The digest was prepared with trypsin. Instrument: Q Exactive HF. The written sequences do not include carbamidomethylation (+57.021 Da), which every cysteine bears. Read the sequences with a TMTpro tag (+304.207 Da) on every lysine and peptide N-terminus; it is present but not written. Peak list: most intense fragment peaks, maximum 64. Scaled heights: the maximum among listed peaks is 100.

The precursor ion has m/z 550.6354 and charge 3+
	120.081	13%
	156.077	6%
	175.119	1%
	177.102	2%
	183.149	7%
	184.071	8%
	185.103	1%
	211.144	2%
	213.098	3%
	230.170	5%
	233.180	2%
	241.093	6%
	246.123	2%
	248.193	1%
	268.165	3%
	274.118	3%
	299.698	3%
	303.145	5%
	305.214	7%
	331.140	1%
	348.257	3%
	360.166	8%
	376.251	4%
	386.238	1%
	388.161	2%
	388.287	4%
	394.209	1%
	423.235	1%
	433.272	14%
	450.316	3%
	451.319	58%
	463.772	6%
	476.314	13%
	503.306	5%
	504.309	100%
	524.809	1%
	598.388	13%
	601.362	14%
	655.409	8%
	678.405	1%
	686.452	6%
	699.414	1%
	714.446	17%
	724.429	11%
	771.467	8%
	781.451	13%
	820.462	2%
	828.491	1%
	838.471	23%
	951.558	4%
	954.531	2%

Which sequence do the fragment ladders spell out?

A precursor at m/z 550.6354 with charge 3+ means a neutral mass of 1648.884 Da.

Beginning at water plus a proton (19.018), read the y ions from the C-terminus:
y1 451.319: +432.301 = K(+304.21)
y2 598.388: +147.069 = F
y3 655.409: +57.021 = G
Going from the last y ion to the whole peptide (MH+): 994.48 = residues not identified by this step

We read the b series from the N-terminus, starting from a proton (1.007):
b1 376.251: +375.244 = A with the terminal +304.21
b2 433.272: +57.021 = G
b3 504.309: +71.037 = A
b4 601.362: +97.053 = P
b5 714.446: +113.084 = L/I
b6 771.467: +57.021 = G
b7 828.491: +57.024 = G

From b 828.491, y 655.409 and the neutral mass: 167.00 = S(+79.97)

The peptide in the match is AGAPLGGS[Phospho]GFK, at 1648.884 Da by calculation. Telling L from I takes more than these masses.

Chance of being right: 0.99
Fragment ions: immonium F (120.08) | internal PL-28 (183.15) | internal PL (211.14) | internal PLG (268.17) | y2^2 (299.70) | intact tag (305.21) | a1 (348.26) | b1 (376.25) | b2 (433.27) | y1 (451.32) | a3 (476.31) | b3 (504.31) | y8-98^2 (524.81) | y2 (598.39) | b4 (601.36) | y3 (655.41) | a5 (686.45) | b5 (714.45) | y4-98 (724.43) | b6 (771.47) | y5-98 (781.45) | b7 (828.49) | y6-98 (838.47) | y7-98 (951.56) | b9-98 (954.53)